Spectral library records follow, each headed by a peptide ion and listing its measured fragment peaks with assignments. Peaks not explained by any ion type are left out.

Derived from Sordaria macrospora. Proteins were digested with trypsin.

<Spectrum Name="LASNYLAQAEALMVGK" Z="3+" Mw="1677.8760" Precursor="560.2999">
<msms>
<peak m_z="129.102" intensity="18" ann="y1-H2O"/>
<peak m_z="136.076" intensity="34" ann="imm. Y"/>
<peak m_z="147.113" intensity="15" ann="y1"/>
<peak m_z="157.134" intensity="42" ann="a2"/>
<peak m_z="172.109" intensity="3" ann="int. AQ-CO"/>
<peak m_z="173.092" intensity="11" ann="int. AE-CO"/>
<peak m_z="183.077" intensity="10" ann="int. AE-H2O"/>
<peak m_z="185.129" intensity="40" ann="b2"/>
<peak m_z="186.124" intensity="8" ann="y2-H2O"/>
<peak m_z="187.107" intensity="4" ann="y2-NH3"/>
<peak m_z="200.103" intensity="31" ann="int. AQ"/>
<peak m_z="201.087" intensity="25" ann="int. AE"/>
<peak m_z="204.134" intensity="64" ann="y2"/>
<peak m_z="249.160" intensity="4" ann="int. YL-CO"/>
<peak m_z="272.124" intensity="13" ann="int. AEA"/>
<peak m_z="273.120" intensity="4" ann="int. ASN"/>
<peak m_z="277.154" intensity="5" ann="int. YL"/>
<peak m_z="278.113" intensity="7" ann="int. NY"/>
<peak m_z="303.203" intensity="54" ann="y3"/>
<peak m_z="313.186" intensity="3" ann="int. LAQ"/>
<peak m_z="314.170" intensity="12" ann="int. EAL"/>
<peak m_z="316.169" intensity="15" ann="int. ALM"/>
<peak m_z="329.145" intensity="12" ann="int. QAE"/>
<peak m_z="348.191" intensity="4" ann="int. YLA"/>
<peak m_z="365.146" intensity="30" ann="int. SNY"/>
<peak m_z="368.192" intensity="3" ann="b4-H2O"/>
<peak m_z="385.207" intensity="6" ann="int. AEAL"/>
<peak m_z="391.199" intensity="9" ann="int. NYL"/>
<peak m_z="434.244" intensity="54" ann="y4"/>
<peak m_z="436.183" intensity="18" ann="int. ASNY"/>
<peak m_z="445.210" intensity="11" ann="int. EALM"/>
<peak m_z="464.747" intensity="9" ann="y9-H2O++"/>
<peak m_z="476.249" intensity="5" ann="int. YLAQ"/>
<peak m_z="478.230" intensity="10" ann="int. SNYL"/>
<peak m_z="521.269" intensity="24" ann="a5"/>
<peak m_z="531.256" intensity="20" ann="b5-H2O"/>
<peak m_z="532.238" intensity="27" ann="b5-NH3"/>
<peak m_z="547.327" intensity="34" ann="y5"/>
<peak m_z="549.267" intensity="88" ann="b5"/>
<peak m_z="618.366" intensity="73" ann="y6"/>
<peak m_z="645.322" intensity="16" ann="b6-NH3"/>
<peak m_z="662.354" intensity="26" ann="b6"/>
<peak m_z="716.363" intensity="11" ann="b7-NH3"/>
<peak m_z="729.393" intensity="10" ann="y7-H2O"/>
<peak m_z="733.385" intensity="5" ann="b7"/>
<peak m_z="747.407" intensity="63" ann="y7"/>
<peak m_z="818.445" intensity="100" ann="y8"/>
<peak m_z="844.418" intensity="4" ann="b8-NH3"/>
<peak m_z="861.446" intensity="10" ann="b8"/>
<peak m_z="928.488" intensity="4" ann="y9-H2O"/>
<peak m_z="929.476" intensity="18" ann="y9-NH3"/>
<peak m_z="946.497" intensity="18" ann="y9"/>
<peak m_z="1017.539" intensity="27" ann="y10"/>
<peak m_z="1130.628" intensity="4" ann="y11"/>
</msms>
</Spectrum>
Estimated confidence: secure, 99%

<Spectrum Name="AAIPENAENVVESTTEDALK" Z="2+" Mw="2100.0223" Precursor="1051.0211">
<msms>
<peak m_z="147.111" intensity="7" ann="y1"/>
<peak m_z="199.107" intensity="9" ann="int. PE-CO"/>
<peak m_z="211.144" intensity="5" ann="int. IP"/>
<peak m_z="227.103" intensity="21" ann="int. PE"/>
<peak m_z="242.185" intensity="2" ann="y2-H2O"/>
<peak m_z="256.165" intensity="7" ann="b3"/>
<peak m_z="260.197" intensity="6" ann="y2"/>
<peak m_z="315.129" intensity="5" ann="int. ENA"/>
<peak m_z="331.234" intensity="9" ann="y3"/>
<peak m_z="341.145" intensity="29" ann="int. PEN"/>
<peak m_z="412.183" intensity="21" ann="int. PENA"/>
<peak m_z="446.260" intensity="10" ann="y4"/>
<peak m_z="541.226" intensity="23" ann="int. PENAE"/>
<peak m_z="575.307" intensity="4" ann="y5"/>
<peak m_z="579.274" intensity="3" ann="b6-NH3"/>
<peak m_z="650.315" intensity="2" ann="b7-NH3"/>
<peak m_z="655.266" intensity="18" ann="int. PENAEN"/>
<peak m_z="676.347" intensity="10" ann="y6"/>
<peak m_z="777.394" intensity="11" ann="y7"/>
<peak m_z="864.428" intensity="34" ann="y8"/>
<peak m_z="914.446" intensity="2" ann="y17-H2O++"/>
<peak m_z="923.443" intensity="14" ann="y17++"/>
<peak m_z="975.463" intensity="7" ann="y9-H2O"/>
<peak m_z="976.455" intensity="2" ann="y9-NH3"/>
<peak m_z="993.474" intensity="58" ann="y9"/>
<peak m_z="1092.541" intensity="100" ann="y10"/>
<peak m_z="1191.615" intensity="23" ann="y11"/>
<peak m_z="1305.660" intensity="21" ann="y12"/>
<peak m_z="1306.653" intensity="37" ann="b13-H2O"/>
<peak m_z="1417.666" intensity="4" ann="y13-NH3"/>
<peak m_z="1434.705" intensity="33" ann="y13"/>
<peak m_z="1505.712" intensity="10" ann="y14"/>
<peak m_z="1619.798" intensity="6" ann="y15"/>
<peak m_z="1828.850" intensity="32" ann="y17-NH3"/>
<peak m_z="1845.871" intensity="50" ann="y17"/>
</msms>
</Spectrum>
Estimated confidence: secure, 99%

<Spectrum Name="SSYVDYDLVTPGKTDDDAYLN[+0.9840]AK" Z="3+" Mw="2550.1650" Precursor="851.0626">
<msms>
<peak m_z="185.165" intensity="2" ann="int. LV-CO"/>
<peak m_z="200.139" intensity="4" ann="y2-H2O"/>
<peak m_z="201.123" intensity="11" ann="y2-NH3"/>
<peak m_z="213.159" intensity="4" ann="int. LV"/>
<peak m_z="218.150" intensity="83" ann="y2"/>
<peak m_z="223.107" intensity="3" ann="int. SY-CO"/>
<peak m_z="229.118" intensity="6" ann="int. DL"/>
<peak m_z="235.144" intensity="35" ann="int. YV-CO"/>
<peak m_z="251.102" intensity="13" ann="int. SY"/>
<peak m_z="263.139" intensity="5" ann="int. YV"/>
<peak m_z="279.097" intensity="8" ann="int. DY"/>
<peak m_z="283.175" intensity="9" ann="int. PGK"/>
<peak m_z="315.166" intensity="3" ann="y3-H2O"/>
<peak m_z="320.123" intensity="95" ann="b3-H2O"/>
<peak m_z="328.187" intensity="5" ann="int. DLV"/>
<peak m_z="333.177" intensity="43" ann="y3"/>
<peak m_z="338.135" intensity="40" ann="b3"/>
<peak m_z="350.172" intensity="3" ann="int. SYV"/>
<peak m_z="378.167" intensity="20" ann="int. YVD"/>
<peak m_z="384.222" intensity="4" ann="int. TPGK"/>
<peak m_z="392.182" intensity="9" ann="int. YDL"/>
<peak m_z="394.124" intensity="41" ann="int. DYD"/>
<peak m_z="409.209" intensity="5" ann="a4"/>
<peak m_z="429.234" intensity="2" ann="y4-NH3"/>
<peak m_z="437.201" intensity="4" ann="b4"/>
<peak m_z="446.258" intensity="14" ann="y4"/>
<peak m_z="493.195" intensity="9" ann="int. VDYD"/>
<peak m_z="507.210" intensity="27" ann="int. DYDL"/>
<peak m_z="552.228" intensity="5" ann="b5"/>
<peak m_z="592.289" intensity="4" ann="y5-NH3"/>
<peak m_z="609.331" intensity="6" ann="y5"/>
<peak m_z="680.356" intensity="21" ann="y6"/>
<peak m_z="795.388" intensity="10" ann="y7"/>
<peak m_z="830.326" intensity="5" ann="b7"/>
<peak m_z="910.423" intensity="6" ann="y8"/>
<peak m_z="963.404" intensity="14" ann="b18-NH3++"/>
<peak m_z="991.961" intensity="3" ann="y18-NH3++"/>
<peak m_z="1025.447" intensity="5" ann="y9"/>
<peak m_z="1044.478" intensity="5" ann="b19-H2O++"/>
<peak m_z="1107.507" intensity="6" ann="y20++"/>
<peak m_z="1126.482" intensity="22" ann="y10"/>
<peak m_z="1311.589" intensity="7" ann="y12"/>
<peak m_z="1390.643" intensity="9" ann="y13-H2O"/>
<peak m_z="1408.649" intensity="100" ann="y13"/>
<peak m_z="1509.702" intensity="28" ann="y14"/>
<peak m_z="1510.706" intensity="29" ann="y14 M+1"/>
<peak m_z="1608.763" intensity="9" ann="y15"/>
<peak m_z="1999.928" intensity="26" ann="y18"/>
<peak m_z="2114.971" intensity="65" ann="y19"/>
</msms>
</Spectrum>
Estimated confidence: secure, 99%